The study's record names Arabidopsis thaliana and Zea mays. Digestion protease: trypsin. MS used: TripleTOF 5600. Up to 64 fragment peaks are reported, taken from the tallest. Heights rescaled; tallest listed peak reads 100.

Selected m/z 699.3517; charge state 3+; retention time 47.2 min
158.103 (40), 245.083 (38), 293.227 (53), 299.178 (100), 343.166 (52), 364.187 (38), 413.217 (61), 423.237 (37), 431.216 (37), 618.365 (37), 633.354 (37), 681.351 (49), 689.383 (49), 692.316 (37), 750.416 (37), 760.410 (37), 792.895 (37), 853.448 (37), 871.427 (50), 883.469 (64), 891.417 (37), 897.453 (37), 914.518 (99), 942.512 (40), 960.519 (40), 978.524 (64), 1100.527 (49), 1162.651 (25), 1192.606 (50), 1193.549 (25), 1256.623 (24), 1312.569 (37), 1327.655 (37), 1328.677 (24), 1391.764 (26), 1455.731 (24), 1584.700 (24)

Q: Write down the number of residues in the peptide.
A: Peptide length = 19 residues.

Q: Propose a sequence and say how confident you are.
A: NAINVEQAFMAM[Oxidation]AASIKDR - very likely, 90%; NAINVEQAFM[Oxidation]AMAASIKDR - long shot, 5%
Same sequence; the site is what is uncertain.

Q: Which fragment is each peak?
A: {"299.178": "b3", "914.518": "y9-CH4SO", "978.524": "y9", "413.217": "b4", "343.166": "internal NVE", "1100.527": "b10-H2O", "689.383": "y6", "960.519": "y9-H2O", "1327.655": "y12", "618.365": "y5", "760.410": "y7", "792.895": "y14²⁺", "1256.623": "y11", "1328.677": "y12 iso1", "1455.731": "y13", "1584.700": "y14"}

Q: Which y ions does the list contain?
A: y5, y6, y7, y9, y11, y12, y13 and y14.

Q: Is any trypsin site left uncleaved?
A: Missed sites: 1, after K17.